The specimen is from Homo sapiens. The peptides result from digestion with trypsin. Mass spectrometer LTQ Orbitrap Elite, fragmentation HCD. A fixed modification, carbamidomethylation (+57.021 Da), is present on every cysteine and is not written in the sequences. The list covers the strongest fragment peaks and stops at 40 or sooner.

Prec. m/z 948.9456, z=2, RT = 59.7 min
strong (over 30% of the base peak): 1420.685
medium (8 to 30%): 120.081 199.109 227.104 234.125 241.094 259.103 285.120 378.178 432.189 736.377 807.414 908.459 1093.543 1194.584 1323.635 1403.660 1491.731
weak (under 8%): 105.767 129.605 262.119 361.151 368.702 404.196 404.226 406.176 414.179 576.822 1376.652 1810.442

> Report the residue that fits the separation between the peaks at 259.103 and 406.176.
Difference 147.073, in line with phenylalanine (F) (residue mass 147.068).

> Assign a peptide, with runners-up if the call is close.
* GSNFAPETGQTAGQFQTR: 99%

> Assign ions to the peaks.
404.226 = y3 +QTR, 736.377 = y6 +GQF, 807.414 = y7 +A, 908.459 = y8 +T, 1093.543 = y10 +GQ, 1194.584 = y11 +T, 1323.635 = y12 +E, 1420.685 = y13 +P, 1491.731 = y14 +A, 259.103 = b3 +GSN, 406.176 = b4 +F, 1403.660 = y13-NH3, 241.094 = b3-H2O, 378.178 = a4, 199.109 = int. PE-CO, 227.104 = int. PE, 234.125 = int. NF-CO, 262.119 = int. NF, 404.196 = int. QFQ, 120.081 = imm(F)

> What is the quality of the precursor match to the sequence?
Error +0.2 ppm vs. calculated m/z 948.9454.

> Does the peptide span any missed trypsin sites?
No missed sites.

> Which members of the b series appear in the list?
b3 and b4.